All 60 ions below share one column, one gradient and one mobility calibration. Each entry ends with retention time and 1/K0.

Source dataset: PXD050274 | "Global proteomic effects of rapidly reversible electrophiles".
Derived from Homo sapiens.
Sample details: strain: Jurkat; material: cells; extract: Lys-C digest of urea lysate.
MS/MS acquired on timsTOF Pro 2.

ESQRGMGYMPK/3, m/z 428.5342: 20.3 min, 1/K0 0.742
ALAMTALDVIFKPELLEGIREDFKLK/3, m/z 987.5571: 51.6 min, 1/K0 1.155
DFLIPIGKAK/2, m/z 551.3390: 34.7 min, 1/K0 0.897
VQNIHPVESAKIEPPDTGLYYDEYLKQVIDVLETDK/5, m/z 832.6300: 48.2 min, 1/K0 1.056
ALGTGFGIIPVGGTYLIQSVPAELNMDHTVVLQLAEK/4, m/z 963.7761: 54.1 min, 1/K0 1.136
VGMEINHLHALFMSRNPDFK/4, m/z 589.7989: 34.7 min, 1/K0 0.832
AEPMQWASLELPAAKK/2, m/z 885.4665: 36.3 min, 1/K0 1.112
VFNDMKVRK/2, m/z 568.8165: 17.8 min, 1/K0 0.842
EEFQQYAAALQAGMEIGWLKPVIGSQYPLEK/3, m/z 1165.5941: 51.9 min, 1/K0 1.104
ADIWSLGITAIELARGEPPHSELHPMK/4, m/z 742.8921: 46.3 min, 1/K0 0.965
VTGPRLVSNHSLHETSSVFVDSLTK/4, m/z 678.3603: 31.3 min, 1/K0 0.903
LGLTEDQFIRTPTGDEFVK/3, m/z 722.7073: 36.9 min, 1/K0 0.900
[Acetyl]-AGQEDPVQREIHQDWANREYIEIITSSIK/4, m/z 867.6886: 43.7 min, 1/K0 0.990
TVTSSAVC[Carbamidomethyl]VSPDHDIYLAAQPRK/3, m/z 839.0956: 28.9 min, 1/K0 1.035
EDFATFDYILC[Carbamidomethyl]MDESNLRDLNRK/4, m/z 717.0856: 44.8 min, 1/K0 0.909
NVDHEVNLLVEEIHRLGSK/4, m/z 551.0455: 40.8 min, 1/K0 0.763
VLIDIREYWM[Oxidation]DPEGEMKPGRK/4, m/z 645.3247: 36.2 min, 1/K0 0.831
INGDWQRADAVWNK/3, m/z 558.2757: 29.6 min, 1/K0 0.763
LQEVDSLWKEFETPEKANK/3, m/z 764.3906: 36.9 min, 1/K0 0.965
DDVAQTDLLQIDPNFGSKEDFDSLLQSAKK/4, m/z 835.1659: 43.3 min, 1/K0 1.018
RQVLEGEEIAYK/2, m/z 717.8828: 24.7 min, 1/K0 0.990
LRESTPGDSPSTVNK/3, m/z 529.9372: 16.6 min, 1/K0 0.756
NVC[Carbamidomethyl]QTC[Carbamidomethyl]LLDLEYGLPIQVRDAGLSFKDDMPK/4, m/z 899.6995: 46.0 min, 1/K0 1.086
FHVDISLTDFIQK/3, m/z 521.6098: 42.7 min, 1/K0 0.727
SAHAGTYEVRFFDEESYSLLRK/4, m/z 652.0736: 34.9 min, 1/K0 0.897
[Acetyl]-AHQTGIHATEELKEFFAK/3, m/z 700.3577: 35.1 min, 1/K0 0.934
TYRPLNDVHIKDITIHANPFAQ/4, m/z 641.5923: 35.0 min, 1/K0 0.867
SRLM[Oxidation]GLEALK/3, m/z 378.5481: 26.0 min, 1/K0 0.742
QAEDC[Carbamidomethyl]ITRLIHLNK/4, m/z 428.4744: 32.8 min, 1/K0 0.726
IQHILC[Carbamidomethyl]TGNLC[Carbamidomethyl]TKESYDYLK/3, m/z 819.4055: 30.5 min, 1/K0 0.970
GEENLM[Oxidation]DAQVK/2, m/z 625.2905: 20.0 min, 1/K0 0.887
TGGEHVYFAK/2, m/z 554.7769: 20.4 min, 1/K0 0.856
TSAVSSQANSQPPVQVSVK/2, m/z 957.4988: 25.2 min, 1/K0 1.084
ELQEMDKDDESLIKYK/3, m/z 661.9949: 27.5 min, 1/K0 0.905
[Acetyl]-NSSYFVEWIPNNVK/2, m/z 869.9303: 48.2 min, 1/K0 1.093
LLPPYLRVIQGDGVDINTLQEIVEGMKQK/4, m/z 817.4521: 50.5 min, 1/K0 1.013
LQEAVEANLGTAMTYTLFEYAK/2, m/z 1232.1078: 49.8 min, 1/K0 1.265
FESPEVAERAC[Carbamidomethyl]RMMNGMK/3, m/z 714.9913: 30.6 min, 1/K0 0.917
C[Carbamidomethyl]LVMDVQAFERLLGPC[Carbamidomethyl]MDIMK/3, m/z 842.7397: 52.5 min, 1/K0 0.945
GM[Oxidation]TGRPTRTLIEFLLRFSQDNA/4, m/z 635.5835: 46.8 min, 1/K0 0.855
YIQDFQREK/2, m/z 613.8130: 20.3 min, 1/K0 0.894
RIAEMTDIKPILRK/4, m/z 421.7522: 26.2 min, 1/K0 0.708
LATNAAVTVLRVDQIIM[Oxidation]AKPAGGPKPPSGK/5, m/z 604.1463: 36.0 min, 1/K0 0.937
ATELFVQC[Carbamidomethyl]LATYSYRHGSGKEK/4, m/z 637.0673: 32.3 min, 1/K0 0.876
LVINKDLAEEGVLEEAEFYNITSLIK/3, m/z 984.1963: 51.2 min, 1/K0 1.156
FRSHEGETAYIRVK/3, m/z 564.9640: 19.3 min, 1/K0 0.837
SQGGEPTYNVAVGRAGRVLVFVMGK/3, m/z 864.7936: 39.4 min, 1/K0 0.978
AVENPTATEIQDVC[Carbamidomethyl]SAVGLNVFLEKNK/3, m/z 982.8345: 44.3 min, 1/K0 1.151
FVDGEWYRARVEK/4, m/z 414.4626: 26.6 min, 1/K0 0.729
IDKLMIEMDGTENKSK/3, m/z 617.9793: 26.7 min, 1/K0 0.891
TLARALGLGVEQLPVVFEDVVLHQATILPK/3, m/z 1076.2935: 55.0 min, 1/K0 1.233
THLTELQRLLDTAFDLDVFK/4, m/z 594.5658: 53.3 min, 1/K0 0.812
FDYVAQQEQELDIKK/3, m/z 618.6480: 29.9 min, 1/K0 0.858
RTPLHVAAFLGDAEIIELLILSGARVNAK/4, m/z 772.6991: 53.1 min, 1/K0 1.012
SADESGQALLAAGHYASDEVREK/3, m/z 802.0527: 30.2 min, 1/K0 1.015
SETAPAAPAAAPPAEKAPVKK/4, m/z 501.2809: 19.1 min, 1/K0 0.829
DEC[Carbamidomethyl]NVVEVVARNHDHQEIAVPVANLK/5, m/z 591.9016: 34.1 min, 1/K0 0.877
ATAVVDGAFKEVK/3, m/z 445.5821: 25.7 min, 1/K0 0.783
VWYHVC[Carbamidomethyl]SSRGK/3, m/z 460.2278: 19.6 min, 1/K0 0.723
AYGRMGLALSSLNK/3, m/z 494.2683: 30.5 min, 1/K0 0.758